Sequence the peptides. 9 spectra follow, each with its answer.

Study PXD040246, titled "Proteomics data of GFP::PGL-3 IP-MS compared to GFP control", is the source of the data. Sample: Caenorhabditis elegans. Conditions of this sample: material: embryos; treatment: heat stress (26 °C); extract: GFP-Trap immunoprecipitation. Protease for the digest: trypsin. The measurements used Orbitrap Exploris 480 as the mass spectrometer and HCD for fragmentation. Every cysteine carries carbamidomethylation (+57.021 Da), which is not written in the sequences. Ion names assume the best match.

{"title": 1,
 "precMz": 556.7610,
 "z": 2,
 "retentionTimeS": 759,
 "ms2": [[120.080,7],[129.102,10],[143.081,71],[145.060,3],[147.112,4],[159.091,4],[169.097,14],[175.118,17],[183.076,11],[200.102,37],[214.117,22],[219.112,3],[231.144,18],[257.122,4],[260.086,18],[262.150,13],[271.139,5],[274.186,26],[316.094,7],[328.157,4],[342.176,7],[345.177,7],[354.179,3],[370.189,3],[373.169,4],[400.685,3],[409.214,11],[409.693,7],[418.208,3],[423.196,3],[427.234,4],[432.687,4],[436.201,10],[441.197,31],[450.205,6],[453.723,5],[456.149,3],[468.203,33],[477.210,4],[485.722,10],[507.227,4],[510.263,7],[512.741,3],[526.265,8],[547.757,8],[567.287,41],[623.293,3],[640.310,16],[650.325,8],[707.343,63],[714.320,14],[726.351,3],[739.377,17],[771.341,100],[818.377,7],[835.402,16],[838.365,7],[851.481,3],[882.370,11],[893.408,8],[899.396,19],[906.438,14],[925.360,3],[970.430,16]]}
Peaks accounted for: imm. F (120.080), b_2 (143.081), y_1 (175.118), int AQ (200.102), b_3 (214.117), int AQG (257.122), y_2 (262.150), int AAQ (271.139), int AAQG (328.157), b_4 (342.176), y_3 (409.214), y_8-18^2+ (441.197), y_8^2+ (450.205), y_9-64^2+ (453.723), y_9-17^2+ (477.210), y_9^2+ (485.722), y_4 (510.263), precursor-18^2+ (547.757), y_5 (567.287), y_6-64 (650.325), y_7-64 (707.343), y_6 (714.320), y_7 (771.341), y_8-64 (835.402), y_8-17 (882.370), y_8 (899.396), y_9-64 (906.438), y_9 (970.430)
Peptide: AAAQGM[Oxidation]GTFSR
Confidence: 99%
Modified residues: oxidation on M6 | Calculated mass: 1111.5080 Da | Error: -0.5 ppm | Backbone bonds with an ion: 9 of 10 | Source protein: GST N-terminal domain-containing protein (faxc-1, Q9NA74) | Position in protein: 164-174 | Residues whose order the peaks leave open: none

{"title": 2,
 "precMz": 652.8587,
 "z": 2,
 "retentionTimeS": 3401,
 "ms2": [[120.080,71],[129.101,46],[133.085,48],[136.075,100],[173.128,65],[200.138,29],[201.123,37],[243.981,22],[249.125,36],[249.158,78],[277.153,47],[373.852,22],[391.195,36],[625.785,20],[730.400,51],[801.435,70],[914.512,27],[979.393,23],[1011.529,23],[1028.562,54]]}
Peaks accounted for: imm. Y (136.075), a_2 (249.158), b_2 (277.153), b_3 (391.195), y_6 (730.400), y_7 (801.435), y_8 (914.512), y_9-17 (1011.529), y_9 (1028.562)
Peptide: YLNLANALAWR
Confidence: 90%
Modified residues: none | Calculated mass: 1303.7037 Da | Error: -0.7 ppm | Backbone bonds with an ion: 4 of 10 | Source protein: Bestrophin homolog 13 (best-13, O45435) | Position in protein: 132-142 | Residues whose order the peaks leave open: Y1-L2, N6-R11

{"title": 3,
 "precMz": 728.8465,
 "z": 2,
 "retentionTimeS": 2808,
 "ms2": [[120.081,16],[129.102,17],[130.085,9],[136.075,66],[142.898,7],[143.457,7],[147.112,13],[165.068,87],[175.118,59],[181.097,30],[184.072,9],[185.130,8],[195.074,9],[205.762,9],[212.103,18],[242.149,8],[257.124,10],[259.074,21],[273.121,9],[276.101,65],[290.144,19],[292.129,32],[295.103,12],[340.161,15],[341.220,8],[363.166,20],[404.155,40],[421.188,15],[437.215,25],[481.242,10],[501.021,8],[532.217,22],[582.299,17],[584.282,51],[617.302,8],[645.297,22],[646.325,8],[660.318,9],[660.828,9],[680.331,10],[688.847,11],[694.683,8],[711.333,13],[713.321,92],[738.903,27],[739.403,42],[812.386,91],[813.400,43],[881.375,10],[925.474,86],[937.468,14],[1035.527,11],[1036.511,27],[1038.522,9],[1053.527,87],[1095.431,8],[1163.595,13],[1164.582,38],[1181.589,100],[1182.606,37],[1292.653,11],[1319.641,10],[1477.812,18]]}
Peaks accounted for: imm. F (120.081), y_1 (175.118), b_2-64 (212.103), int QL (242.149), int QQ (257.124), b_2-17 (259.074), y_2-17 (273.121), b_2 (276.101), y_2 (290.144), b_3-64 (340.161), b_3 (404.155), y_3 (437.215), b_4 (532.217), y_9-18^2+ (582.299), y_4 (584.282), a_5 (617.302), b_5 (645.297), y_10-18^2+ (646.325), y_5 (713.321), y_6 (812.386), y_7 (925.474), y_8-18 (1035.527), y_8-17 (1036.511), y_8 (1053.527), y_9-18 (1163.595), y_9-17 (1164.582), y_9 (1181.589)
Peptide: M[Oxidation]QQQLVEFFDR
Confidence: 99%
Modified residues: oxidation on M1 | Calculated mass: 1455.6816 Da | Error: -2.2 ppm | Backbone bonds with an ion: 9 of 10 | Source protein: Exonuclease mut-7 (mut-7, P34607) | Position in protein: 207-217 | Residues whose order the peaks leave open: M1-Q2

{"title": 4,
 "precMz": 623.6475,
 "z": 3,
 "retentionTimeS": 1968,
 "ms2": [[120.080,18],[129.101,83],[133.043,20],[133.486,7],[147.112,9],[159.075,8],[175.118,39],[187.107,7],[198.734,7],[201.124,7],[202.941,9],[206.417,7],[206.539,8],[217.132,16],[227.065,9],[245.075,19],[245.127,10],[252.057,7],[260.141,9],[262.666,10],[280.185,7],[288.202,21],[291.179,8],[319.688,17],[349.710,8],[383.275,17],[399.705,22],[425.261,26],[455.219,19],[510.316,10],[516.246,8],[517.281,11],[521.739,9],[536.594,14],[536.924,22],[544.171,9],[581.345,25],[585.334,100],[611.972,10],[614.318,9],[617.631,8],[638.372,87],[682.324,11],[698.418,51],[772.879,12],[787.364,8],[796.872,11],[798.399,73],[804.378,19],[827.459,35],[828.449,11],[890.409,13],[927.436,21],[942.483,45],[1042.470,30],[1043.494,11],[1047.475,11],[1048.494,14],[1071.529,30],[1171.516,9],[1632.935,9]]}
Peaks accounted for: imm. C(cam) (133.043), y_1 (175.118), int IS (201.124), int ED-18 (227.065), int ED (245.075), y_4^2+ (262.666), y_2 (288.202), y_5^2+ (291.179), y_6^2+ (319.688), b_6^2+ (349.710), b_3 (383.275), y_7^2+ (399.705), y_3 (425.261), y_8-18^2+ (455.219), y_9^2+ (521.739), y_5 (581.345), b_5 (585.334), y_6 (638.372), b_6 (698.418), y_7 (798.399), b_7 (827.459), y_8 (927.436), b_8 (942.483), y_9 (1042.470), b_9 (1071.529), y_10 (1171.516)
Peptide: RLISDIEDECGGVHIR
Confidence: 99%
Modified residues: only the fixed ones | Calculated mass: 1867.9210 Da | Error: -0.2 ppm | Backbone bonds with an ion: 12 of 15 | Source protein: K Homology domain-containing protein (vgln-1, Q17832) | Position in protein: 657-672 | Residues whose order the peaks leave open: R1-I3, S4-D5

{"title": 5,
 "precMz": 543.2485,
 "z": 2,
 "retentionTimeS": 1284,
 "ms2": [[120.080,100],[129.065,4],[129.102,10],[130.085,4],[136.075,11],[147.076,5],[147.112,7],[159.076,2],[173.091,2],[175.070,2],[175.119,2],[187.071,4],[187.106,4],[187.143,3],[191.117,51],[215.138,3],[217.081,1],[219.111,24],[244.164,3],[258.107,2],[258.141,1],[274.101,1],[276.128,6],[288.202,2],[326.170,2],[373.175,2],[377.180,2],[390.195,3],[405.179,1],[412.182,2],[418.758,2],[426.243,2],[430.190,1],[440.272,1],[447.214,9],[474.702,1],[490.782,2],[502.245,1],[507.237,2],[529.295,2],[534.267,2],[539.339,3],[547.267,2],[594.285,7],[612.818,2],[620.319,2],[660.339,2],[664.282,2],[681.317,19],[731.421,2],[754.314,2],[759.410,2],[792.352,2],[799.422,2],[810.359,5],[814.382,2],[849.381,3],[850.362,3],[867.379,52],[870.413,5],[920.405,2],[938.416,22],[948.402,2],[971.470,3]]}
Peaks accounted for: imm. F (120.080), int AG (129.065), y_1-18 (129.102), y_1-17 (130.085), y_1 (147.112), int GE-28 (159.076), int GE (187.071), a_2 (191.117), int ES (217.081), b_2 (219.111), int AGE (258.107), y_2-18 (258.141), int GES (274.101), a_4 (377.180), y_3 (390.195), b_4 (405.179), y_4-17 (430.190), y_4 (447.214), y_5 (594.285), y_6 (681.317), y_7-18 (792.352), y_7 (810.359), y_8 (867.379), y_9-18 (920.405), y_9 (938.416)
Peptide: FAGESFGNEK
Confidence: 99%
Modified residues: none | Calculated mass: 1084.4825 Da | Error: -0.1 ppm | Backbone bonds with an ion: 8 of 9 | Source protein: Puromycin-sensitive aminopeptidase (pam-1, Q4TT88) | Position in protein: 882-891 | Residues whose order the peaks leave open: N8-E9

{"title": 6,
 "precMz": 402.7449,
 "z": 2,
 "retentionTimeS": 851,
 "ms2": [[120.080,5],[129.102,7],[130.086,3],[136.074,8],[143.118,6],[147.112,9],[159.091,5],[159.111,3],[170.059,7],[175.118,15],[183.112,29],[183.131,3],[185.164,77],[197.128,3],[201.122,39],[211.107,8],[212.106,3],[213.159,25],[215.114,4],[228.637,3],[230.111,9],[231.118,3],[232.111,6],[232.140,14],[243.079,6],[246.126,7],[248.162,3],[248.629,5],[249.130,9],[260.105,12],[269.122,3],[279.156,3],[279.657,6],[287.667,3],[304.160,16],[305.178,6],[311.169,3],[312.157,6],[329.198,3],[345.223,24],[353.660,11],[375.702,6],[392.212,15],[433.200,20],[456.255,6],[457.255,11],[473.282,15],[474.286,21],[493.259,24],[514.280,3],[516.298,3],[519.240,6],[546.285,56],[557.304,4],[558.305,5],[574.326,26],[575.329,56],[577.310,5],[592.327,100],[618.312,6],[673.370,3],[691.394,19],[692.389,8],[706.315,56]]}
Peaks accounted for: y_1-18 (129.102), y_1-17 (130.086), y_1 (147.112), a_2 (185.164), b_2 (213.159), y_2 (248.162), y_3 (305.178), y_4 (392.212), y_5 (493.259), y_6 (592.327), y_7 (691.394)
Peptide: LVVTSGTK
Confidence: 99%
Modified residues: none | Calculated mass: 803.4753 Da | Error: -0.0 ppm | Backbone bonds with an ion: 7 of 7 | Source protein: DNA repair protein rad-50 (rad-50, O44199) | Position in protein: 99-106 | Residues whose order the peaks leave open: none

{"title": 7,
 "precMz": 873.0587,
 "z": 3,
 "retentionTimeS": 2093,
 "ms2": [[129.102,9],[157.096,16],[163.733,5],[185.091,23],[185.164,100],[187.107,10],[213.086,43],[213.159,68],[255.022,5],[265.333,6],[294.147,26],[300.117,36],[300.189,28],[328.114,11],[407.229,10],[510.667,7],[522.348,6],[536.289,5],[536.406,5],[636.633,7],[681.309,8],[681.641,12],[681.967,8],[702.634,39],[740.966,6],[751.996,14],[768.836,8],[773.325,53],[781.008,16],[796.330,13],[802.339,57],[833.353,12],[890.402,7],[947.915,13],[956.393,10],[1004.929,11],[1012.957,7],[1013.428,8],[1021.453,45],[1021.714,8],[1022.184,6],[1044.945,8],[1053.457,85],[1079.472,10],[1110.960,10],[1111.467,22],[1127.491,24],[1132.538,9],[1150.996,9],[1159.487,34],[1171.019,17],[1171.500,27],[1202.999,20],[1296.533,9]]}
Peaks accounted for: y_1-18 (129.102), int SP-28 (157.096), int SP (185.091), a_2 (185.164), int VS (187.107), int PD (213.086), b_2 (213.159), y_2 (294.147), int SPD (300.117), b_3 (300.189), int DPD (328.114), y_3 (407.229), y_13^2+ (768.836), y_20^3+ (773.325), y_21^3+ (802.339), y_14^2+ (833.353), y_17^2+ (1004.929), y_18-64^2+ (1021.453), y_18-17^2+ (1044.945), y_18^2+ (1053.457), y_19^2+ (1110.960), y_19^2+ iso1 (1111.467), y_20-64^2+ (1127.491), y_9 (1132.538), y_20-17^2+ (1150.996), y_20^2+ (1159.487), y_21^2+ (1202.999)
Peptide: LVSPDPDDLEM[Oxidation]GAEHTQTEEIM[Oxidation]K
Confidence: 90%
Modified residues: oxidation on M11 and oxidation on M22 | Calculated mass: 2616.1571 Da | Error: -1.1 ppm | Backbone bonds with an ion: 10 of 22 | Source protein: DRBM domain-containing protein (rde-4, G5EBF5) | Position in protein: 313-335 | Residues whose order the peaks leave open: L1-V2, D7-L9, M11-E14, H15-E20, M22-K23

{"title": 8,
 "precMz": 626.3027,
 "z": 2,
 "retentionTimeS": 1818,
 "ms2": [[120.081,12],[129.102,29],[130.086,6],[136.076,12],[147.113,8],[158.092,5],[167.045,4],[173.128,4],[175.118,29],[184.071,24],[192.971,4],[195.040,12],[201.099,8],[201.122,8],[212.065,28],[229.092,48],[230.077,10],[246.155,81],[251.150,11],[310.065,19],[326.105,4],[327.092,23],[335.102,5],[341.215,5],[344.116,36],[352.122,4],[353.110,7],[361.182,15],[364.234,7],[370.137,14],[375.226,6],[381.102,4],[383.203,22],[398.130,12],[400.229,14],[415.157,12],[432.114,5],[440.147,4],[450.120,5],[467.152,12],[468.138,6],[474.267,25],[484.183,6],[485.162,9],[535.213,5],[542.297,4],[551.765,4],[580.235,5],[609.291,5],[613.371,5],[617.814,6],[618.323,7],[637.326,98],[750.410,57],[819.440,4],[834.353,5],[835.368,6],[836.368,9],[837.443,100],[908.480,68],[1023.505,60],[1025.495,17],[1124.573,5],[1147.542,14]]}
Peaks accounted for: imm. Y (136.076), y_1-17 (158.092), int SI-28 (173.128), y_1 (175.118), a_2 (201.099), int SI (201.122), b_2-17 (212.065), b_2 (229.092), int ND (230.077), y_2 (246.155), b_3-18 (326.105), b_3-17 (327.092), b_3 (344.116), y_3 (361.182), b_4-17 (398.130), b_4 (415.157), y_4 (474.267), b_5-17 (485.162), y_5 (637.326), y_6 (750.410), y_7 (837.443), y_8 (908.480), y_9 (1023.505)
Peptide: NNDASIYLDAR
Confidence: 99%
Modified residues: none | Calculated mass: 1250.5891 Da | Error: +1.4 ppm | Backbone bonds with an ion: 9 of 10 | Source protein: Dipeptidyl Peptidase Four (IV) family (dpf-3, H2KZK7) | Position in protein: 897-907 | Residues whose order the peaks leave open: none

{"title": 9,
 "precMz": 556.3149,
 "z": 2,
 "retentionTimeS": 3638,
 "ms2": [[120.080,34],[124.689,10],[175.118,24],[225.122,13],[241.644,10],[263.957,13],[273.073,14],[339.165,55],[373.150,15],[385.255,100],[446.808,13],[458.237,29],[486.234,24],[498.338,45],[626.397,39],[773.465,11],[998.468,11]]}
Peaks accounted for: imm. F (120.080), y_1 (175.118), b_2 (225.122), b_3 (339.165), y_3 (385.255), a_4 (458.237), b_4 (486.234), y_4 (498.338), y_5 (626.397), y_6 (773.465)
Peptide: [Gln->pyro-Glu]-QLNFQIPLR
Confidence: 99%
Modified residues: cyclisation to pyroglutamate on the N-terminus | Calculated mass: 1110.6186 Da | Error: -3.0 ppm | Backbone bonds with an ion: 6 of 8 | Source protein: COP9 signalosome complex subunit 1 (csn-1, Q9GS00) | Position in protein: 154-162 | Residues whose order the peaks leave open: Q1-L2, P7-L8